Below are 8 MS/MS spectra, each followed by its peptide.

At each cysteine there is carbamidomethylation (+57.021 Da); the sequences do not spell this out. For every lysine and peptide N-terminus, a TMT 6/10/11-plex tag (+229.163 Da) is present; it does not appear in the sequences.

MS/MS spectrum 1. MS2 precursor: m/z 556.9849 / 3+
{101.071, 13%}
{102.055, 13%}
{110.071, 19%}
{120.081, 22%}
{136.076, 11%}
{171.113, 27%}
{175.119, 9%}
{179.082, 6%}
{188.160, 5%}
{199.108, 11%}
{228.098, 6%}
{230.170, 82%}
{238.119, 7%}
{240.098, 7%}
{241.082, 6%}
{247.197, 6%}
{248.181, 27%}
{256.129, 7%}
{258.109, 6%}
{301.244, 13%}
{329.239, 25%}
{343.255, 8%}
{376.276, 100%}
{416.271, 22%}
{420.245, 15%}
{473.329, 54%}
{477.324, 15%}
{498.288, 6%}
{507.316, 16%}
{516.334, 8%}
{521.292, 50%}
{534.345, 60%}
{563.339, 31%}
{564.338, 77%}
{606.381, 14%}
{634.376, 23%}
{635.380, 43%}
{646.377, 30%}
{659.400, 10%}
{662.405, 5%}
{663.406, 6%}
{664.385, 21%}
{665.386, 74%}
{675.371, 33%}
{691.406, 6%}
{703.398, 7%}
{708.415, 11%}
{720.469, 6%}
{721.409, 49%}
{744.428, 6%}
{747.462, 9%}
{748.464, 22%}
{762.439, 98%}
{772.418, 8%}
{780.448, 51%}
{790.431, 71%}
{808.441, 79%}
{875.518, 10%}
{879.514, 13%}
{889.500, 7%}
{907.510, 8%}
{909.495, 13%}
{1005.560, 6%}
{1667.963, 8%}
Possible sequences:
* VSFTGSVPTGMK, probability 99%
PTMs: only the fixed ones
From protein: 4-trimethylaminobutyraldehyde dehydrogenase (ALDH9A1, P49189)
Protein's organism: Homo sapiens
Fragment matches:
ion	m/z
imm F	120.081
internal PT-CO	171.113
internal PT	199.108
whole tag	230.170
internal PTG-H2O	238.119
internal PTG	256.129
a1	301.244
b1	329.239
y1	376.276
b2	416.271
y2	507.316
b3	563.339
y3	564.338
b4-H2O	646.377
b4	664.385
y4	665.386
b5-H2O	703.398
b5	721.409
y5-H2O	744.428
y5	762.439
a6	780.448
b6-H2O	790.431
b6	808.441
a7	879.514
b7-H2O	889.500
b7	907.510
y8	1005.560

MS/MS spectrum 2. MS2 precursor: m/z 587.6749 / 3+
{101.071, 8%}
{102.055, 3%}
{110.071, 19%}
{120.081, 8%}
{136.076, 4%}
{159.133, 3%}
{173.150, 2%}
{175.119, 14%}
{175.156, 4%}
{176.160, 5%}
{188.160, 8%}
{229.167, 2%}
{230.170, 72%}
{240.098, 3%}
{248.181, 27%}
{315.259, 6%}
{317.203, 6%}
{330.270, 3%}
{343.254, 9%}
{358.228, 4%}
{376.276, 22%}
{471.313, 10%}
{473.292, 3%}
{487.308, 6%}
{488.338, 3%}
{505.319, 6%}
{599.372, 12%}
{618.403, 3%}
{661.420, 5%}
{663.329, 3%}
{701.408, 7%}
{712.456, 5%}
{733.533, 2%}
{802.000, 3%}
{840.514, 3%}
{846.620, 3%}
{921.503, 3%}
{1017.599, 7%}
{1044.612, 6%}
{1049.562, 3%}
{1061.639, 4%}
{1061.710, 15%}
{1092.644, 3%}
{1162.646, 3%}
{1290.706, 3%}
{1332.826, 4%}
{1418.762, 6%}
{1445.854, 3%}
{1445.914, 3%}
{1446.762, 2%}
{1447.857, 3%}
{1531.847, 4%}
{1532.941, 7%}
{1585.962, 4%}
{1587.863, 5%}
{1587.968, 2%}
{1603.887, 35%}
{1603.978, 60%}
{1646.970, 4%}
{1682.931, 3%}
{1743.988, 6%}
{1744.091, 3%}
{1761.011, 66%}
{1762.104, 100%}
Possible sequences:
* LQQLQMEKER, probability 90%
PTMs: only the fixed ones
From protein: Transcriptional coactivator YAP1 (YAP1, P46937)
Protein's organism: Homo sapiens
Fragment matches:
ion	m/z
imm Q	101.071
imm E	102.055
y1	175.119
whole tag	230.170
a1	315.259
b1	343.254
b2	471.313
b3	599.372
y3	661.420
b4	712.456
b5	840.514
y5	921.503
y6	1049.562
y7	1162.646
y8	1290.706
y9	1418.762
parent	1761.011

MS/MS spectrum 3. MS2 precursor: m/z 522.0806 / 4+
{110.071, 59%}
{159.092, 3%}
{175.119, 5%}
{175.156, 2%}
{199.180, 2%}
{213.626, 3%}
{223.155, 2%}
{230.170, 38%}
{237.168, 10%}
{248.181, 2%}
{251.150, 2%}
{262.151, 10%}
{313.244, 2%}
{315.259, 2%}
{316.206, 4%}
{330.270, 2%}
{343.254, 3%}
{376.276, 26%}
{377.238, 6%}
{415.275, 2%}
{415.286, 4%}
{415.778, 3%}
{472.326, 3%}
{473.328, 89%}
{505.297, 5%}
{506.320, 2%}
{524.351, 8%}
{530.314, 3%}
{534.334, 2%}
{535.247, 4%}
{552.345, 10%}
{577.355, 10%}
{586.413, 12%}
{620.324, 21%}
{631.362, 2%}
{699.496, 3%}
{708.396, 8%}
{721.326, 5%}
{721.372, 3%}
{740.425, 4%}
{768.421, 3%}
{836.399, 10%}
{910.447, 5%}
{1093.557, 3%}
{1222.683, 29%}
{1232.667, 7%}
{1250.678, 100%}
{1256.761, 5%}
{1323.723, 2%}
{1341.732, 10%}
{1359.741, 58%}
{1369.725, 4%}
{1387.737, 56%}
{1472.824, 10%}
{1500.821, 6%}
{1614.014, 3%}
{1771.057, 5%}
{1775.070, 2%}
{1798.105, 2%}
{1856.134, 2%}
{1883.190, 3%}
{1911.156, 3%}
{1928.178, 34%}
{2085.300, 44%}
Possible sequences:
* LQALEKDKPSLR, probability 90%
PTMs: only the fixed ones
From protein: Ribonuclease inhibitor (RNH1, P13489)
Protein's organism: Homo sapiens
Fragment matches:
ion	m/z
y1	175.119
whole tag	230.170
a1	315.259
b1	343.254
y5^2	415.275
b7	1256.761
b8	1614.014
b10	1798.105
parent	2085.300

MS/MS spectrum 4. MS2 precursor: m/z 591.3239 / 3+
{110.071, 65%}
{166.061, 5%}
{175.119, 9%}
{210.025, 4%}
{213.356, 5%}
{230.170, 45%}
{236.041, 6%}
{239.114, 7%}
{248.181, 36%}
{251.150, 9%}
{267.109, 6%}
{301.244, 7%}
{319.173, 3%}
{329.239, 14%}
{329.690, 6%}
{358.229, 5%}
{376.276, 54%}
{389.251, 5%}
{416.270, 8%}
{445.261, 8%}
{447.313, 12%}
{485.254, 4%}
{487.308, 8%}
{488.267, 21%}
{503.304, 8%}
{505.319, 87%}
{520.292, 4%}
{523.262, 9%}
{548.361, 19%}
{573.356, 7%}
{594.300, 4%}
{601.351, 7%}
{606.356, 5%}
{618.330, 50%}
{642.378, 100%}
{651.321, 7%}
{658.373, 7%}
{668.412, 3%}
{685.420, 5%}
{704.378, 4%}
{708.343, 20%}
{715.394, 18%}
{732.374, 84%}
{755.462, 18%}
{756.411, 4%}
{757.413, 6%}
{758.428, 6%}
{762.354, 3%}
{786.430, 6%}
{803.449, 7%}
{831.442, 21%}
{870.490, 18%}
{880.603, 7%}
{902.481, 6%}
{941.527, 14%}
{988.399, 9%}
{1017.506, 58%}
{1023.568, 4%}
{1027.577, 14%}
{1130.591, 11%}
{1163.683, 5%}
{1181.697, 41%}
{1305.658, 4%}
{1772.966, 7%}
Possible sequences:
* VSSDNVADLHEK, probability 99%
PTMs: only the fixed ones
From protein: Proteasome subunit beta type-5 (PSMB5, P28074)
Protein's organism: Homo sapiens
Fragment matches:
ion	m/z
imm H	110.071
whole tag	230.170
internal HE-CO	239.114
internal LH	251.150
internal HE	267.109
a1	301.244
b1	329.239
y1	376.276
b2	416.270
y2-H2O	487.308
b3	503.304
y2	505.319
b4	618.330
y3	642.378
a5	704.378
b5	732.374
y4	755.462
a6	803.449
b6	831.442
y5	870.490
b7	902.481
y6	941.527
b8	1017.506
y7-NH3	1023.568
b9	1130.591

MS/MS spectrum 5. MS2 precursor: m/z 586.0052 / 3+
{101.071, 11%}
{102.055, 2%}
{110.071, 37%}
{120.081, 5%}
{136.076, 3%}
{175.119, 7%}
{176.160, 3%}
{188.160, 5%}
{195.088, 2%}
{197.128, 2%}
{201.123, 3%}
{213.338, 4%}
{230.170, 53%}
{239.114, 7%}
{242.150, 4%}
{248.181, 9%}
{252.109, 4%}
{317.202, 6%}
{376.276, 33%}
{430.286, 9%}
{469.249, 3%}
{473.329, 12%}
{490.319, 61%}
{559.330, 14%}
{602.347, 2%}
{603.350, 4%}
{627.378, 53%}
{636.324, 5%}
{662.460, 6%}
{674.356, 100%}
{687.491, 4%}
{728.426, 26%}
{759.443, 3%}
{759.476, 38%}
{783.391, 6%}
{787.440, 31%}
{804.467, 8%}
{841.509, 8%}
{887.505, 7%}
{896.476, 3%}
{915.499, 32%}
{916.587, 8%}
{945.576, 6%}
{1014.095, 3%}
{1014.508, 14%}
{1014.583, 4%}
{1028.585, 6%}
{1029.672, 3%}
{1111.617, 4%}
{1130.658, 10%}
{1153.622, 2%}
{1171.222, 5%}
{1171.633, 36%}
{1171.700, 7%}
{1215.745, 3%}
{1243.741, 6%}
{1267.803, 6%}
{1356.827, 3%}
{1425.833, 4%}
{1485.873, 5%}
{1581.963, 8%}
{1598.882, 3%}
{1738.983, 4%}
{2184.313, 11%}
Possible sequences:
* SLEDLQLTHNK, probability 99%
PTMs: only the fixed ones
From protein: Lumican (LUM, P51884)
Protein's organism: Homo sapiens
Fragment matches:
ion	m/z
imm Q	101.071
imm E	102.055
imm H	110.071
whole tag	230.170
internal TH	239.114
internal LQ	242.150
internal HN	252.109
b1	317.202
y1	376.276
b2	430.286
y2	490.319
b3	559.330
y3	627.378
b4	674.356
y4	728.426
a5	759.443
b5	787.440
y5	841.509
a6	887.505
b6	915.499
b7	1028.585
b8-H2O	1111.617

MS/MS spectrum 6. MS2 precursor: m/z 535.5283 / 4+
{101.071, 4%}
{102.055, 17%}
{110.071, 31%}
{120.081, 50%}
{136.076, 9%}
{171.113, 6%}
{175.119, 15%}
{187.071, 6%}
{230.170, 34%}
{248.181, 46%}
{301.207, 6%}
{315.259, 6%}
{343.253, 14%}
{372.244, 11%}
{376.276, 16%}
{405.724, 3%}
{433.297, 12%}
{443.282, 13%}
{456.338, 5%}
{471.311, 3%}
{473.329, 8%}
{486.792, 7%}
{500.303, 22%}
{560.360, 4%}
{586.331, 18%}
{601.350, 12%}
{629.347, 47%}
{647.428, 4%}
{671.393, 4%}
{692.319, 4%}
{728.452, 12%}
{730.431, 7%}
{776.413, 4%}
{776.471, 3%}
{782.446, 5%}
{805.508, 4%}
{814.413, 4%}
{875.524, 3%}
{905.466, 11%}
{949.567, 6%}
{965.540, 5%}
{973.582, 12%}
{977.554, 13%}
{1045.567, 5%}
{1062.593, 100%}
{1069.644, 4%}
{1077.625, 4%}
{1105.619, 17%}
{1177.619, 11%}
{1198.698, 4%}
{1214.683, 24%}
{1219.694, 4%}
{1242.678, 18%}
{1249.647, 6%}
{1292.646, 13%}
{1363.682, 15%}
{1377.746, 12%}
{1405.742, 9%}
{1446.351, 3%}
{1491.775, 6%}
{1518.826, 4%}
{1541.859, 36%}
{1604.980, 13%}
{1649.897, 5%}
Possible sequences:
* AAAGEFADDPCSSVKR, probability 99%
PTMs: only the fixed ones
From protein: Catenin alpha-1 (CTNNA1, P35221)
Protein's organism: Homo sapiens
Fragment matches:
ion	m/z
imm E	102.055
imm F	120.081
y1	175.119
whole tag	230.170
b1	301.207
b2	372.244
b3	443.282
b4	500.303
a5	601.350
b5	629.347
b6	776.413
y5	805.508
y6	965.540
y7-NH3	1045.567
y7	1062.593
y8	1177.619
y9	1292.646
y10	1363.682

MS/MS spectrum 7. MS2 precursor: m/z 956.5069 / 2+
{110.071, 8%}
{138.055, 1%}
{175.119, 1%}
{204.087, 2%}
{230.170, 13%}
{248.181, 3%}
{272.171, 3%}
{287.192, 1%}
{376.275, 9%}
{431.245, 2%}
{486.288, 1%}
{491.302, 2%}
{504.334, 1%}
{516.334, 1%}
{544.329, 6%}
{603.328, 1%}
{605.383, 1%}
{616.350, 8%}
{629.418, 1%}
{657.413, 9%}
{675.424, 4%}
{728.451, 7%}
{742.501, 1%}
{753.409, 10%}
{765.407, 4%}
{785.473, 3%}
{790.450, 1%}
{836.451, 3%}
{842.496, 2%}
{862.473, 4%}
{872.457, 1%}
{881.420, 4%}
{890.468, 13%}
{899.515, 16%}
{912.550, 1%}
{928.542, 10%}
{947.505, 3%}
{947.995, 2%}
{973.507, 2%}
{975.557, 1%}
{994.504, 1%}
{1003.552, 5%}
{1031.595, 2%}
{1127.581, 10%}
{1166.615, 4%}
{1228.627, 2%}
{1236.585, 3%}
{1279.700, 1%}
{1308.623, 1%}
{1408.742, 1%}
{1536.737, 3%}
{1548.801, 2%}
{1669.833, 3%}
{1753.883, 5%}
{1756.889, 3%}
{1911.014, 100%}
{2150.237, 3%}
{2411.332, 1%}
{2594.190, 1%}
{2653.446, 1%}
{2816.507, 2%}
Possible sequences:
* TGSQYDIQDAIDK, probability 90%
PTMs: only the fixed ones
From protein: Desmoplakin (DSP, P15924)
Protein's organism: Homo sapiens
Fragment matches:
ion	m/z
whole tag	230.170
y1	376.275
y2	491.302
b4	603.328
y4-H2O	657.413
y4	675.424
y5	790.450
b6	881.420
parent-H2O^2	947.505
parent-NH3^2	947.995
b7	994.504
y7	1031.595
b10	1308.623
b12	1536.737

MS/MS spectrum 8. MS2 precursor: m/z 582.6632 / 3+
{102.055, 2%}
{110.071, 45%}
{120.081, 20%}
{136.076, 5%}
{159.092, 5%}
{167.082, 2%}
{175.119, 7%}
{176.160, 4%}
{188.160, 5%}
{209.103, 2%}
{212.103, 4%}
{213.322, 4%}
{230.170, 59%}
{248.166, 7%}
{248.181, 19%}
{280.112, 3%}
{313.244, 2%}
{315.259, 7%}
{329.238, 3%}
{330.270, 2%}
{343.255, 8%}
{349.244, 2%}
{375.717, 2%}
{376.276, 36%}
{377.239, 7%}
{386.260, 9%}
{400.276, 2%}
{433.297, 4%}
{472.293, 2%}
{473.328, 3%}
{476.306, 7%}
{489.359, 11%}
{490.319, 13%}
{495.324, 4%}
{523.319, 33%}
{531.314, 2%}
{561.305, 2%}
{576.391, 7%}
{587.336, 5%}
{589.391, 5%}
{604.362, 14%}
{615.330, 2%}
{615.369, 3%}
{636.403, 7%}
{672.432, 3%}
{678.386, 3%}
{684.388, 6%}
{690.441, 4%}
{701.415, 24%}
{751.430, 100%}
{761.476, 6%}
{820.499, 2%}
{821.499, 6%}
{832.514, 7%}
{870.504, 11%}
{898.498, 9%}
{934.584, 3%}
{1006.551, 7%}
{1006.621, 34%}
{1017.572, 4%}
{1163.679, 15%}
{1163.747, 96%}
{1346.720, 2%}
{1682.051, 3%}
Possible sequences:
* VGHLDFFPNGGK, probability 99%
PTMs: only the fixed ones
From protein: Pancreatic lipase-related protein 2 (PNLIPRP2, P54317)
Protein's organism: Homo sapiens
Fragment matches:
ion	m/z
imm H	110.071
imm F	120.081
internal PN	212.103
whole tag	230.170
b1	329.238
y1	376.276
b2	386.260
y2	433.297
y3	490.319
a3	495.324
b3	523.319
y4-NH3	587.336
y4	604.362
b4	636.403
y5-NH3	684.388
y5	701.415
b5	751.430
a6	870.504
b6	898.498

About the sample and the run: Organism: Homo sapiens. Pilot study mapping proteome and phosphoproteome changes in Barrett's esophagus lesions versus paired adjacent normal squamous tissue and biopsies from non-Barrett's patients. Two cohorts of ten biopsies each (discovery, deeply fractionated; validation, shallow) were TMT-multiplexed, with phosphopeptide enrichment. Protein cleavage by trypsin. Spectrometer: Q Exactive HF-X. Where isotope peaks gave a fragment's charge, it was converted to its singly charged m/z.